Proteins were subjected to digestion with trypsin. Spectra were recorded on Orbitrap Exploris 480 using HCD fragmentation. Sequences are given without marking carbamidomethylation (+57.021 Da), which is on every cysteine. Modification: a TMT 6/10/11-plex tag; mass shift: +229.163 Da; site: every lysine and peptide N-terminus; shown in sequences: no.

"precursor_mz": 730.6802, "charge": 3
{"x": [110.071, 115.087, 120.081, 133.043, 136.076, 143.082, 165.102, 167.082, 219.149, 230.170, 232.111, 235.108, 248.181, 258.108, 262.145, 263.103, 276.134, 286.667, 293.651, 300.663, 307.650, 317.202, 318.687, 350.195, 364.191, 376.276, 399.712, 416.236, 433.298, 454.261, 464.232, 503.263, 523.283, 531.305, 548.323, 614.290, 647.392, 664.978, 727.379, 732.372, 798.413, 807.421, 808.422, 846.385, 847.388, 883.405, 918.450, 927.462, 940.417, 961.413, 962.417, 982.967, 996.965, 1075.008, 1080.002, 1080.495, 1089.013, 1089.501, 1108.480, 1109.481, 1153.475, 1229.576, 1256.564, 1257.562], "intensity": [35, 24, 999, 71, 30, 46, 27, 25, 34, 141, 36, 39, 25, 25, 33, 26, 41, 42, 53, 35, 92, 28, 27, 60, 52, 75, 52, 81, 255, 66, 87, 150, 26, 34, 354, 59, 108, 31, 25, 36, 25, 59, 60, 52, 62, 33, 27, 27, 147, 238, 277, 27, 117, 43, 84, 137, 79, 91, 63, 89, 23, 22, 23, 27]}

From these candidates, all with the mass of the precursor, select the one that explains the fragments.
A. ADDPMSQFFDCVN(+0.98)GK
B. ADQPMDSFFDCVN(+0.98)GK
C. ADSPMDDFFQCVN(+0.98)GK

C.

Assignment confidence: almost certain
Interpreted peaks:
120.081  immonium F
133.043  immonium C(cam)
230.170  tag ion
235.108  int(DF-CO)
263.103  int(DF)
276.134  int(FQ)
376.276  y1
416.236  b2
433.298  y2
503.263  b3
548.323  y3
647.392  y4
807.421  y5
808.422  y5 M+1
846.385  b6
918.450  y6-NH3
961.413  b7
962.417  b7 M+1
1108.480  b8